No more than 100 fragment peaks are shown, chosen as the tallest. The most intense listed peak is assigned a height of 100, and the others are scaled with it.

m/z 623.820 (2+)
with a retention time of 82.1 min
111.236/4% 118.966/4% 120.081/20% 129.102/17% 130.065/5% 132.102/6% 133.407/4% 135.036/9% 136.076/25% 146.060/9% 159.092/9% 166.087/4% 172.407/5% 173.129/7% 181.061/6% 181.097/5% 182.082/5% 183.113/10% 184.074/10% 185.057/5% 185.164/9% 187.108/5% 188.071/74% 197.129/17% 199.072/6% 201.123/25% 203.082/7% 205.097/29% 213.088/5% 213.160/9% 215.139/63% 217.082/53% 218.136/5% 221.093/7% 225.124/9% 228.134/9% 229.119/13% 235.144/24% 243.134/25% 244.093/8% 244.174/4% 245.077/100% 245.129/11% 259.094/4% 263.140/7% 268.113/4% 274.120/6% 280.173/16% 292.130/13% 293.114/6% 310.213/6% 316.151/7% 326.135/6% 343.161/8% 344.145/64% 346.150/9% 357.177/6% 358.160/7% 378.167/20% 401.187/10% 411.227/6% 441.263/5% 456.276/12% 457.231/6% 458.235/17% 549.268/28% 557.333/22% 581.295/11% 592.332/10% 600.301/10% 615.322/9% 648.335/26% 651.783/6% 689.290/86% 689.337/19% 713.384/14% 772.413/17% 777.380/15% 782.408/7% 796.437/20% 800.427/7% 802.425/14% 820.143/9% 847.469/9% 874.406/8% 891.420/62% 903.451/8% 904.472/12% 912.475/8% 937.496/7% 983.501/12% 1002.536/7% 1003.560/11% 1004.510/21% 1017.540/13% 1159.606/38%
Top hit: ELINEVKESW
Posterior probability: 99%
PTMs: none; Monoisotopic mass: 1245.6241 Da; Matched intensity: 23%; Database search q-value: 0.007; Source protein: Zinc finger protein 618 (ZNF618, Q5T7W0); Location: 831-840; Organism: Homo sapiens; Precursor neutral mass: 1245.625 Da; Order not fixed by the main ion series: E1-L2, K7-E8
Ion assignments: 159.092: Imm-W | 205.097: y1 | 215.139: a2 | 225.124: b2-H2O | 243.134: b2 | 274.120: y2-H2O | 292.130: y2 | 343.161: NEV internal | 357.177: INE internal | 549.268: y4 | 581.295: b5-H2O | 648.335: y5 | 777.380: y6 | 891.420: y7 | 937.496: b8-H2O | 1004.510: y8

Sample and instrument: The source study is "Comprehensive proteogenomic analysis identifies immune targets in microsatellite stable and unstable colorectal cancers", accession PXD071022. The sample comes from Homo sapiens. Sample details: material: primary tumor tissue (large intestine); clinical group: colorectal adenocarcinoma; extract: HLA class I peptides (W6/32 immunoprecipitation). Take into account that no protease digestion was applied to these peptides. Instrument for these spectra: Orbitrap Ascend.